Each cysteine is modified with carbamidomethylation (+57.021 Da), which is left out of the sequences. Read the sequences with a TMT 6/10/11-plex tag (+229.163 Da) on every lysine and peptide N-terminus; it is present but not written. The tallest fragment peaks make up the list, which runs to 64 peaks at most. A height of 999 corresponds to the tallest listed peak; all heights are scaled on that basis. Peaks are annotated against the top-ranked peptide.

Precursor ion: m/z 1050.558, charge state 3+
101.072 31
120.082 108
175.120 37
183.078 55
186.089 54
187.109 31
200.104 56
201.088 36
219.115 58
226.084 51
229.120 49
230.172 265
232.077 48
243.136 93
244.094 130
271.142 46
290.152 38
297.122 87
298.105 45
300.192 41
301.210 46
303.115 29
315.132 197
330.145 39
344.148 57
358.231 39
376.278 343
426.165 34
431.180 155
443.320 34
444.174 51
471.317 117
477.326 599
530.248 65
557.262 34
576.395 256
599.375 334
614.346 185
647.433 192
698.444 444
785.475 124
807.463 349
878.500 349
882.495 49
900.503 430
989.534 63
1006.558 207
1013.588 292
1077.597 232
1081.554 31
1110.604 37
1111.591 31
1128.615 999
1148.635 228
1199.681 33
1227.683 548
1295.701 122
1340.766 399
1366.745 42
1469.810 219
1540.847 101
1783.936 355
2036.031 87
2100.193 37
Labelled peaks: y1 = 376.28; y2 = 477.33; y3 = 576.40; y4 = 647.43; y5 = 807.46; y6 = 878.50; y7 = 1006.56; y8 = 1077.60; y9 = 1148.64; y10 = 1295.70; y11 = 1366.75; b1 = 301.21; b2 = 358.23; b3 = 471.32; b4 = 599.38; b5 = 698.44; b6 = 785.48; b7 = 900.50; b8 = 1013.59; b9 = 1128.62; b10 = 1227.68; b11 = 1340.77; b12 = 1469.81; b13 = 1540.85; b15 = 1783.94; y7-17 = 989.53; b7-18 = 882.50; b9-18 = 1110.60; b9-17 = 1111.59; a3 = 443.32; a10 = 1199.68; internal EA-18 = 183.08; internal AN = 186.09; internal VS = 187.11; internal AQ = 200.10; internal EA = 201.09; internal AF = 219.12; internal NE-18 = 226.08; internal DL = 229.12; internal AC = 232.08; internal IE = 243.14; internal NE = 244.09; internal AAQ = 271.14; internal AFA = 290.15; internal EAN-18 = 297.12; internal ACA = 303.12; internal EAN = 315.13; internal DLD = 344.15; internal SDLD = 431.18; internal EANE = 444.17; Imm-Q = 101.07; Imm-F = 120.08; tag ion = 230.17
Top candidate: AGLQVSDLDVIEANEAFAAQACAVTK (firm, 99%)
Mods: only the fixed ones | Chemical formula: C131[13C]8H227N33[15N]2O45S | Bond coverage: 24 of 25 | Species: Cupriavidus necator

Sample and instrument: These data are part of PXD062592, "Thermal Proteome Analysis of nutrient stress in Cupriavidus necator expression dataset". The biological material was derived from Cupriavidus necator H16. Recorded for this sample: strain: H16; material: cells. The digest was prepared with trypsin. The instrument was Q Exactive. Processing: isotope clusters collapsed and converted to charge 1; other peaks left as measured.